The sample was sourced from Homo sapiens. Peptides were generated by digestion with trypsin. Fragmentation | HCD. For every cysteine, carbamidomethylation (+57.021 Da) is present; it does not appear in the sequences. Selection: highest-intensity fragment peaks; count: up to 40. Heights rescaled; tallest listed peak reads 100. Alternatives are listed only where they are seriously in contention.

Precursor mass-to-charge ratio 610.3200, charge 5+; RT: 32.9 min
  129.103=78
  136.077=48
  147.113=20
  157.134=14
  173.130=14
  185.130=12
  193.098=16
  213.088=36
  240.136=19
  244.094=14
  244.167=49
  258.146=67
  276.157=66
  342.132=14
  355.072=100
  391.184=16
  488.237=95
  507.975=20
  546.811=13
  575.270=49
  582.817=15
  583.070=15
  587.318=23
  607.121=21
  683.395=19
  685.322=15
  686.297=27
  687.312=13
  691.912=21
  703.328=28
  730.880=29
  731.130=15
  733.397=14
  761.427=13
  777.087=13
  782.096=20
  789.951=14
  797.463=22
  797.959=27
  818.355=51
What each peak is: 129.103 y1-H2O, 136.077 immonium Y, 147.113 y1, 213.088 PN[Deamidated] internal, 244.094 DQ internal, 258.146 y2-H2O, 276.157 y2, 342.132 PDE internal, 391.184 y3, 488.237 y4, 575.270 y5, 683.395 b12-NH3++, 685.322 y6-H2O, 686.297 y6-NH3, 691.912 b12++, 703.328 y6, 818.355 y7
Peptide call: KNNVMARTRLVVPN[Deamidated]KGYSSLDQSPDEK - 75%; alternatively KNN[Deamidated]VMARTRLVVPNKGYSSLDQSPDEK - 5%; alternatively KN[Deamidated]NVMARTRLVVPNKGYSSLDQSPDEK - 5%
Protein match: Protein FAM219A (FAM219A, Q8IW50)
Residues: 80-106
Measured neutral mass: 3046.564 Da